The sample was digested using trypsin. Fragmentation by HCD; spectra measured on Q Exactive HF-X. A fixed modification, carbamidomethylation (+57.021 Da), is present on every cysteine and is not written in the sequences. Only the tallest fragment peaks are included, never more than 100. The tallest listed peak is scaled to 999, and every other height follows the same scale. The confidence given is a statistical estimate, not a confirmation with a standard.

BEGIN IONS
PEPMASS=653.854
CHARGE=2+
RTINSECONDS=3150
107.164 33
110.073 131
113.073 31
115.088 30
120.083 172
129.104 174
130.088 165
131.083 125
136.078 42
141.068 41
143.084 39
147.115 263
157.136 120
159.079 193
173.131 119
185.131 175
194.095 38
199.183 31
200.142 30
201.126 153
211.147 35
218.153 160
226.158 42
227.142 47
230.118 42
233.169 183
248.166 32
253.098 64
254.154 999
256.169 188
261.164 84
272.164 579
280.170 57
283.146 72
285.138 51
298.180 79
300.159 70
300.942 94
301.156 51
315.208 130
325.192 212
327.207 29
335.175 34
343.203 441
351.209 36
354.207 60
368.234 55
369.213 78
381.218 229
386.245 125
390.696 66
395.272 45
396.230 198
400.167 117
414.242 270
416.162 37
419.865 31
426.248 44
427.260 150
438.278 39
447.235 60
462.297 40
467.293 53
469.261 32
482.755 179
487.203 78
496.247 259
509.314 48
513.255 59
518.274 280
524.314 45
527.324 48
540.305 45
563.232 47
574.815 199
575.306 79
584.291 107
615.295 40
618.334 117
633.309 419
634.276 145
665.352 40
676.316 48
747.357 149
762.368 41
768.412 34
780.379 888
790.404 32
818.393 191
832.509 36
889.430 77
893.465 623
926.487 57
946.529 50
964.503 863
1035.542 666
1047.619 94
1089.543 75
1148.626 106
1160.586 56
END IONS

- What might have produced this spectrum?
  1) ASLAAIFHDYAK - 0.99

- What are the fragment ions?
  110.073 = immonium H; 115.088 = int AA-CO; 120.083 = immonium F; 129.104 = y1-H2O; 130.088 = y1-NH3; 131.083 = a2; 136.078 = immonium Y; 141.068 = b2-H2O; 143.084 = int AA; 147.115 = y1; 157.136 = int LA-CO; 159.079 = b2; 185.131 = int LA; 200.142 = y2-H2O; 201.126 = y2-NH3; 218.153 = y2; 233.169 = int IF-CO; 253.098 = int HD; 254.154 = b3-H2O; 256.169 = int LAA; 261.164 = int IF; 272.164 = b3; 285.138 = int FH; 315.208 = a4; 325.192 = b4-H2O; 343.203 = b4; 381.218 = y3; 386.245 = a5; 390.696 = y6 2+; 396.230 = b5-H2O; 400.167 = int FHD; 414.242 = b5; 416.162 = int HDY; 447.235 = y7 2+; 469.261 = int AIFH; 482.755 = y8 2+; 487.203 = int HDYA; 496.247 = y4; 509.314 = b6-H2O; 513.255 = int IFHD; 518.274 = y9 2+; 527.324 = b6; 563.232 = int FHDY; 574.815 = y10 2+; 615.295 = y5-H2O; 618.334 = y11 2+; 633.309 = y5; 762.368 = y6-H2O; 780.379 = y6; 893.465 = y7; 926.487 = b9; 964.503 = y8; 1035.542 = y9; 1089.543 = b10; 1148.626 = y10; 1160.586 = b11

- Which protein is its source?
  bis(5'-nucleosyl)-tetraphosphatase (symmetrical) (yqeK, A0A1D2LGG1, Brochothrix thermosphacta), residues 43 to 54.

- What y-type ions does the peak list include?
  y1, y2, y3, y4, y5, y6, y7, y8, y9, y10 and y11.

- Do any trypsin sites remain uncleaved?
  No.